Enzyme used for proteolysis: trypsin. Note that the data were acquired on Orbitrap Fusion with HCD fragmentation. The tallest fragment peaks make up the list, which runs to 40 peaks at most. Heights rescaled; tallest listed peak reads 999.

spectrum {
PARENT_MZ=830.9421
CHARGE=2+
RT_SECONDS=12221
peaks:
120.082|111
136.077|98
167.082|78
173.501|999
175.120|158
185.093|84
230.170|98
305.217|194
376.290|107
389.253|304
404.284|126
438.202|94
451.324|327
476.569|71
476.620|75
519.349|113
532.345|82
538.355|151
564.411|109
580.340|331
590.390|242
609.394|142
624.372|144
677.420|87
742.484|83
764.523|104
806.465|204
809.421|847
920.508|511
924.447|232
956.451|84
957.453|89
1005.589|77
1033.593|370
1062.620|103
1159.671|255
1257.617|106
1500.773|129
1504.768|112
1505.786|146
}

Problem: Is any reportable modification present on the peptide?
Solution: Yes, as follows: a TMTpro tag on the N-terminus and deamidation on N5.

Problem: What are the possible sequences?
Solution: (tmtpro)-VGYIN(deam)GTFDLTR (confidence 0.99)

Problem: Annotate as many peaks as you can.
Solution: y7 (809.421) | y3 (389.253) | y8 (924.447) | cleaved tag (305.217) | y1 (175.120) | b3 (624.372) | b1 (404.284) | imm(F) (120.082) | a1 (376.290) | y11 (1257.617) | imm(Y) (136.077)

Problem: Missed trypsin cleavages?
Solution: No site was missed.

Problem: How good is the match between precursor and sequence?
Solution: The computed m/z is 830.9469; the error is therefore -5.8 ppm.

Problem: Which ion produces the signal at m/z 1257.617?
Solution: m/z 1257.617 is assigned as y11, that is, the last 11 residues (GYINGTFDLTR), charge 1+.